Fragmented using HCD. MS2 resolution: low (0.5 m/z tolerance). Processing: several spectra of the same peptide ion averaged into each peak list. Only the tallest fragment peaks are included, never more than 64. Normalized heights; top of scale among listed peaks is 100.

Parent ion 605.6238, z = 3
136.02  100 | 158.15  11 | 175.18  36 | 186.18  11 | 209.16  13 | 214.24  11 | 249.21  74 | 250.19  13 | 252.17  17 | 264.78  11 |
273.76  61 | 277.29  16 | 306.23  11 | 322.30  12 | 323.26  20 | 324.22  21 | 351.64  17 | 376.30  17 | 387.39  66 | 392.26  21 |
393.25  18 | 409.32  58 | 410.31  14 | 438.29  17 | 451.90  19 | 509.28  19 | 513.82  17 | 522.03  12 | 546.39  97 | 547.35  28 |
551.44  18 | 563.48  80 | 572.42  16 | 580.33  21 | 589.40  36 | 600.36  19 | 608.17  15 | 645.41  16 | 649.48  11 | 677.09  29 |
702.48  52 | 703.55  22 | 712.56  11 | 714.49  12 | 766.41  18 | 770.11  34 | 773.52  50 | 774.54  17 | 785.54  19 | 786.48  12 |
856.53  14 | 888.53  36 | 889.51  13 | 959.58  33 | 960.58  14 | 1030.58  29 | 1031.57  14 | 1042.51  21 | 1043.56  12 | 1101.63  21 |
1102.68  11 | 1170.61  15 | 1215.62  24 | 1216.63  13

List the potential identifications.
  YIDAHNAAADAGVHSFR (confident)

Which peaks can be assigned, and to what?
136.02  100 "Imm-Y" | 158.15  11 "y1-NH3" | 175.18  36 "y1" | 186.18  11 "?" | 209.16  13 "?" | 214.24  11 "?" | 249.21  74 "a2" | 250.19  13 "?" | 252.17  17 "?" | 264.78  11 "?" |
273.76  61 "y4++" | 277.29  16 "b2" | 306.23  11 "?" | 322.30  12 "y2" | 323.26  20 "y5++" | 324.22  21 "?" | 351.64  17 "?" | 376.30  17 "?" | 387.39  66 "y7++" | 392.26  21 "b3" |
393.25  18 "?" | 409.32  58 "y3" | 410.31  14 "y3 iso1" | 438.29  17 "?" | 451.90  19 "y13+++" | 509.28  19 "?" | 513.82  17 "?" | 522.03  12 "b10++" | 546.39  97 "y4" | 547.35  28 "y4 iso1" |
551.44  18 "y11++ or y16+++" | 563.48  80 "?" | 572.42  16 "a5" | 580.33  21 "?" | 589.40  36 "?" | 600.36  19 "b5" | 608.17  15 "?" | 645.41  16 "y5" | 649.48  11 "?" | 677.09  29 "y13++" |
702.48  52 "y6" | 703.55  22 "y6 iso1" | 712.56  11 "y14++" | 714.49  12 "b6" | 766.41  18 "?" | 770.11  34 "y15++" | 773.52  50 "y7" | 774.54  17 "y7 iso1" | 785.54  19 "b7" | 786.48  12 "b7 iso1" |
856.53  14 "b8" | 888.53  36 "y8" | 889.51  13 "y8 iso1" | 959.58  33 "y9" | 960.58  14 "y9 iso1" | 1030.58  29 "y10" | 1031.57  14 "y10 iso1" | 1042.51  21 "b10" | 1043.56  12 "b10 iso1" | 1101.63  21 "y11" |
1102.68  11 "y11 iso1" | 1170.61  15 "b12" | 1215.62  24 "y12" | 1216.63  13 "y12 iso1"

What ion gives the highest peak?
At m/z 136.02: Imm-Y, corresponding to the immonium ion of tyrosine.